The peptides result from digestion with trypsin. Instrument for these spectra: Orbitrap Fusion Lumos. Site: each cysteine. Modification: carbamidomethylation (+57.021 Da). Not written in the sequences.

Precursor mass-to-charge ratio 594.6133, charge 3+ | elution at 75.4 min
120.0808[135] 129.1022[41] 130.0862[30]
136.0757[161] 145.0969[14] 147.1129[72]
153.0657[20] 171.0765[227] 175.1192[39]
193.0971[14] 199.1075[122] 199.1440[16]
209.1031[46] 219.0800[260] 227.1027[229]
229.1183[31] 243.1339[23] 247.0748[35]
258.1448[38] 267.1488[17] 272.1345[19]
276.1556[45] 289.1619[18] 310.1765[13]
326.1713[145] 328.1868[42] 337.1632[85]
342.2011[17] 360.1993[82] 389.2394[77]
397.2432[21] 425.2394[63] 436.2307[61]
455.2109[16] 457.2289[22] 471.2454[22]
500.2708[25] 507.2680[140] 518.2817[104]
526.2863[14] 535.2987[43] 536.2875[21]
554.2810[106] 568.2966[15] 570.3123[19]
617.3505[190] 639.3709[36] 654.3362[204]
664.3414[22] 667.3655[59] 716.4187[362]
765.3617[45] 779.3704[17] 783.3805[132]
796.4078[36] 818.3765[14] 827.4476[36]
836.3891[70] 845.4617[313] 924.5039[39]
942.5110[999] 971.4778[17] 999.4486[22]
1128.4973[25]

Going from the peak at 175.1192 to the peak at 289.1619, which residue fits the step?
The observed gap, 114.0427, agrees with the residue mass of asparagine (N), 114.0429.

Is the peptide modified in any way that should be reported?
The answer is no.

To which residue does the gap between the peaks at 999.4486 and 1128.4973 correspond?
Subtraction gives 129.0487, which matches the residue mass of glutamate (E) (129.0426).

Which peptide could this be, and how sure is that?
#1 AHQVVEDGYEFFANR [very high]

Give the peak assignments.
175.12 → y1
289.16 → y2
360.20 → y3
507.27 → y4
654.34 → y5
783.38 → y6
209.10 → b2
337.16 → b3
436.23 → b4
535.30 → b5
664.34 → b6
779.37 → b7
836.39 → b8
999.45 → b9
1128.50 → b10
272.13 → y2-NH3
765.36 → y6-H2O
818.38 → b8-H2O
310.18 → int(VVE-H2O)
328.19 → int(VVE)
120.08 → Imm-F
136.08 → Imm-Y
Probable second peptide in the scan: DMPEVVELEK, charge 2, m/z 594.79; its peaks: y1 147.11, b2 247.07, y2 276.16, y3 389.24, y4 518.28, y5 617.35, y6 716.42, y7 845.46, y8 942.51